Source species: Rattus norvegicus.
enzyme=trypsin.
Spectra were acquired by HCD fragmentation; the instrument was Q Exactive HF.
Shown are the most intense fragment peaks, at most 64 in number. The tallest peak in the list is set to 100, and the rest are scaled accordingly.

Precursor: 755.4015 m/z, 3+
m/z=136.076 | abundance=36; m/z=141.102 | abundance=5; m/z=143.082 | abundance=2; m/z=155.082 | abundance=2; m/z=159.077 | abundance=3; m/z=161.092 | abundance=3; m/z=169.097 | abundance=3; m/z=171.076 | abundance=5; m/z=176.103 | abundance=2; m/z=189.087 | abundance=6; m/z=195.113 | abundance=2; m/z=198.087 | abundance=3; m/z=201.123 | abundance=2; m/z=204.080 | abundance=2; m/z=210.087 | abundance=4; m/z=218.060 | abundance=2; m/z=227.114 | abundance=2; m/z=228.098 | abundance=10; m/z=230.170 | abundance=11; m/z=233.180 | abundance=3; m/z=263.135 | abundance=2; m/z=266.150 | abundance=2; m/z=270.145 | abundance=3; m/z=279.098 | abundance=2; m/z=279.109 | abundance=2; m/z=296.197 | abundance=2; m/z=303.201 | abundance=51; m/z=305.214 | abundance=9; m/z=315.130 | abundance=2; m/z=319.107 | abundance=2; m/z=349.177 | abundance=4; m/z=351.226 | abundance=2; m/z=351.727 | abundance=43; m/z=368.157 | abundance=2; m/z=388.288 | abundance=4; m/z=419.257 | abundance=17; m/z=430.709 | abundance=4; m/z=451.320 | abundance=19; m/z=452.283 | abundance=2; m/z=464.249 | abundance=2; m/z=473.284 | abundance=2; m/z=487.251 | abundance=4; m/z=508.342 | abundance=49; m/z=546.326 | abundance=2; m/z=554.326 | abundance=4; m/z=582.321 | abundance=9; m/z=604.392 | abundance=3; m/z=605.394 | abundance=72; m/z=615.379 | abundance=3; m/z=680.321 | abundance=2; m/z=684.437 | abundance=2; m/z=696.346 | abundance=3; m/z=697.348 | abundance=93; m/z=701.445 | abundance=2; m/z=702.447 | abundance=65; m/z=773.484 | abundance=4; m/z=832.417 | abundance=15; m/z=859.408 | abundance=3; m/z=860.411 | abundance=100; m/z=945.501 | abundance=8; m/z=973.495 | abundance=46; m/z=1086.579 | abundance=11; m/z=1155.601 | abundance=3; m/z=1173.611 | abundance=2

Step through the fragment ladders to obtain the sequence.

Given a precursor m/z of 755.4015 and a charge of 3+, the neutral mass equals 2263.183 Da.

y series read C-terminus first; origin at water plus a proton (19.018):
y1 451.320: +432.302 = K(+304.21)
y2 508.342: +57.022 = G
y3 605.394: +97.052 = P
y4 702.447: +97.053 = P
y5 773.484: +71.037 = A
Last y ion to MH+: 1490.71 = residues left unassigned

b series, read from the N-terminus, starting from a proton (1.007):
b1 419.257: +418.250 = N with the terminal +304.21
b2 582.321: +163.064 = Y
b3 697.348: +115.027 = D
b4 860.411: +163.063 = Y
b5 973.495: +113.084 = L/I
b6 1086.579: +113.084 = L/I
b7 1173.611: +87.032 = S

Across the two ladders, b 1173.611 to the complement of y 773.484: 318.10 = residues left unassigned

Result: [TMTpro]-NYDYLLS{318.10}APPGK[TMTpro], incomplete where a mass is shown. Read L as L or I.

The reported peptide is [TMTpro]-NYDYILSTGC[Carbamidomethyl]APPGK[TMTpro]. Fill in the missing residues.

TGC[Carbamidomethyl] weighs 318.100, for the gap of 318.10.
Its calculated mass is 2263.180 Da, and the precursor gives 2263.183.

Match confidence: 99%
Identified fragments: 451.32 y1; 508.34 y2; 605.39 y3; 303.20 y3^2+; 702.45 y4; 351.73 y4^2+; 773.48 y5; 419.26 b1; 582.32 b2; 697.35 b3; 860.41 b4; 973.50 b5; 1086.58 b6; 1173.61 b7; 684.44 y4-H2O; 680.32 b3-NH3; 1155.60 b7-H2O; 554.33 a2; 832.42 a4; 945.50 a5; 141.10 int. AP-CO; 155.08 int. PG; 159.08 int. TG; 161.09 int. ST-CO; 169.10 int. AP; 171.08 int. ST-H2O; 189.09 int. ST; 195.11 int. PP; 201.12 int. LS; 218.06 int. GC[Carbamidomethyl]; 266.15 int. APP; 279.10 int. YD; 319.11 int. TGC[Carbamidomethyl]; 136.08 Imm-Y; 305.21 intact tag